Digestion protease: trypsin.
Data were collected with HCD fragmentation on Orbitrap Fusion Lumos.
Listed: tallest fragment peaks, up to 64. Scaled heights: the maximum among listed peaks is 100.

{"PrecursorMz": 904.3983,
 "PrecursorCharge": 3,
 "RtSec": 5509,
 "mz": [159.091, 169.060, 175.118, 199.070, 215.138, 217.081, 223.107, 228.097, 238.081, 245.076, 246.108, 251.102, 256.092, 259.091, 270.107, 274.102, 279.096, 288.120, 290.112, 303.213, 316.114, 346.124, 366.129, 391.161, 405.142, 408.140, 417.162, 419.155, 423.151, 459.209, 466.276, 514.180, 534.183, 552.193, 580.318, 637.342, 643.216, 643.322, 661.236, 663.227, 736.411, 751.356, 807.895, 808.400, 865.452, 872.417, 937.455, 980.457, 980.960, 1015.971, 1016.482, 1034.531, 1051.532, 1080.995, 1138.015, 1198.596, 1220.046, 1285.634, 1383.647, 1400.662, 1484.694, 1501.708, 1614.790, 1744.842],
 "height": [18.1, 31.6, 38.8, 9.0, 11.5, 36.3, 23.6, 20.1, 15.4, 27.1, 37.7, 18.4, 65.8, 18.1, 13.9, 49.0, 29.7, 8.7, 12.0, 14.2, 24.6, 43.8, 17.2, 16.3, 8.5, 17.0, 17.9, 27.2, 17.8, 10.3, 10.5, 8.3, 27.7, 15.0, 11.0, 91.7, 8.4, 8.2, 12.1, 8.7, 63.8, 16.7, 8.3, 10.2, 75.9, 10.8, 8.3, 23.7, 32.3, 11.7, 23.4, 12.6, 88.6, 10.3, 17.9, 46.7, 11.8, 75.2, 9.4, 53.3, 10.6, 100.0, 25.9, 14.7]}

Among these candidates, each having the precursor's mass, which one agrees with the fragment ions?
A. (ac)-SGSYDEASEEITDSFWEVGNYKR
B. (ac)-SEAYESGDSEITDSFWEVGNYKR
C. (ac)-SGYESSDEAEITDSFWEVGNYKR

Selected: A, (ac)-SGSYDEASEEITDSFWEVGNYKR.

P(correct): 99%
Peak annotations: y12 = 1501.708, y5 = 637.342, y8 = 1051.532, y7 = 865.452, y10 = 1285.634, b3-H2O = 256.092, y6 = 736.411, y11 = 1400.662, b3 = 274.102, y9 = 1198.596, internal SEE = 346.124, y1 = 175.118, a3 = 246.108, internal SE = 217.081, y16++ isotope = 980.960, b2-H2O = 169.060, internal YD = 279.096, b5-H2O = 534.183, b4-H2O = 419.155, internal DE = 245.076, y13 = 1614.790, internal DEA = 316.114, y16++ = 980.457, internal SY-CO = 223.107, internal SY = 251.102, immonium W = 159.091, internal EE = 259.091, y19++ = 1138.015, internal EASE = 417.162, internal GSYD = 423.151, internal SYD = 366.129, internal YDE = 408.140, y12++ = 751.356, b5 = 552.193, y2 = 303.213, internal EAS-H2O = 270.107, y17++ = 1015.971, internal IT = 215.138, y4 = 580.318, y14++ = 872.417, y12-NH3 = 1484.694, y3 = 466.276, internal SEEI = 459.209, y13++ isotope = 808.400, y11-NH3 = 1383.647, internal SE-H2O = 199.070, b6-H2O = 663.227, internal EAS = 288.120, y13++ = 807.895, y10++ = 643.322